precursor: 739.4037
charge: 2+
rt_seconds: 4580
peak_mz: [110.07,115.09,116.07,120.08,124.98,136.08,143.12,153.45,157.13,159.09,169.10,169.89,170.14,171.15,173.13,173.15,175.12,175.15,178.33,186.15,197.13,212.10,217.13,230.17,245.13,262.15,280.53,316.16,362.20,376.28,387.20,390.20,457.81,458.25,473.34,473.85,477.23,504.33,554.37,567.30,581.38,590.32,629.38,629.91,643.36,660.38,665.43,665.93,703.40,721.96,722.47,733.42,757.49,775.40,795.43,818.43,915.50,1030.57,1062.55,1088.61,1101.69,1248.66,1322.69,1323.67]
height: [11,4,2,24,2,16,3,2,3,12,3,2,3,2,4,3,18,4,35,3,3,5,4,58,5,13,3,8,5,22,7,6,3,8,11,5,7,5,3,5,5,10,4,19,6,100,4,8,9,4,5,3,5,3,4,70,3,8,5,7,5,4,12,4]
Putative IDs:
1. (+229.16)-C(+57.02)SLLDPFAAVR - secure, 99%
Modified residues: a TMT 6/10/11-plex tag on the N-terminus and carbamidomethylation on C1 | Calculated mass: 1476.7962 Da | Precursor error: -2.3 ppm | Intensity explained: 53% | Bond coverage: 7 of 10 | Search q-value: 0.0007 | Source protein: Dynein axonemal assembly factor 5 (DNAAF5, Q86Y56) | Position in protein: 173-183 | Organism: Homo sapiens | Neutral mass: 1476.793 Da | Residues the ladder does not order: P6-F7, A8-V10
Annotated peaks: 120.08 -> imm F, 175.12 -> y1, 217.13 -> int. PF-28, 230.17 -> intact tag, 245.13 -> int. PF, 316.16 -> int. PFA, 362.20 -> a1, 387.20 -> int. PFAA, 390.20 -> b1, 477.23 -> b2, 590.32 -> b3, 660.38 -> y6, 703.40 -> b4, 818.43 -> b5, 1062.55 -> b7, 1088.61 -> y10

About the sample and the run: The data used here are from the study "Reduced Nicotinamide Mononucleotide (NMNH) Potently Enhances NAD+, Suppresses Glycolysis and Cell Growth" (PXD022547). Sample: Homo sapiens. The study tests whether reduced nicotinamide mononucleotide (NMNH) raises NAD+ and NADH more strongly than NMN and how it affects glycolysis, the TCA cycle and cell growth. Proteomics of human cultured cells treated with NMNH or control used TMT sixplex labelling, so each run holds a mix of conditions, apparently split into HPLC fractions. Experimental condition: material: cultured cells. Digestion protease: trypsin. Fragmentation by HCD; spectra measured on Orbitrap Fusion Lumos.